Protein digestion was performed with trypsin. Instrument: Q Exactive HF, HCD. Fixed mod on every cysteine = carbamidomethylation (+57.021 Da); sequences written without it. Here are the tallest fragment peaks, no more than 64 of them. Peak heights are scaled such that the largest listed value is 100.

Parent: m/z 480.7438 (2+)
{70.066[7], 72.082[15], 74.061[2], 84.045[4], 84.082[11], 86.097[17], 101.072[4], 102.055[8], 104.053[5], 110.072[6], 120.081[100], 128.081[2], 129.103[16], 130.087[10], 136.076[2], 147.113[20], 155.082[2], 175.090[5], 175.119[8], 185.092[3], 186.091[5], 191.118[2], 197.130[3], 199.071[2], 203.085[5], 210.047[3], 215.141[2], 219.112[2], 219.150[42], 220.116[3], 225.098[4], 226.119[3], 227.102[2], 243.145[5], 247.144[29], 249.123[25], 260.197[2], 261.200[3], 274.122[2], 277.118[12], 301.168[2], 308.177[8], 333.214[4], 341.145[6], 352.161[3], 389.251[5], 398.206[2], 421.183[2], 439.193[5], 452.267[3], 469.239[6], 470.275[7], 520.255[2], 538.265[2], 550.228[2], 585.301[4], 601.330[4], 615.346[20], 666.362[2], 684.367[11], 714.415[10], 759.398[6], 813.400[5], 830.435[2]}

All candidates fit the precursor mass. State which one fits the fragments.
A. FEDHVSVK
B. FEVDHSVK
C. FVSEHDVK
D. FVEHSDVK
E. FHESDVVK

It's B: FEVDHSVK. Matching b and y ions: 5 for A, 7 for B, 3 for C, 4 for D and 2 for E.

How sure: 0.99
What each peak is:
* 72.082 = imm V
* 84.045 = imm E-H2O
* 84.082 = imm K-NH3
* 102.055 = imm E
* 110.072 = imm H
* 120.081 = imm F
* 129.103 = y1-H2O
* 130.087 = y1-NH3
* 147.113 = y1
* 225.098 = HS internal
* 249.123 = a2
* 277.118 = b2
* 333.214 = y3
* 352.161 = VDH internal
* 398.206 = y7-H2O^2
* 439.193 = VDHS internal
* 452.267 = y4-H2O
* 470.275 = y4
* 585.301 = y5
* 666.362 = y6-H2O
* 684.367 = y6
* 813.400 = y7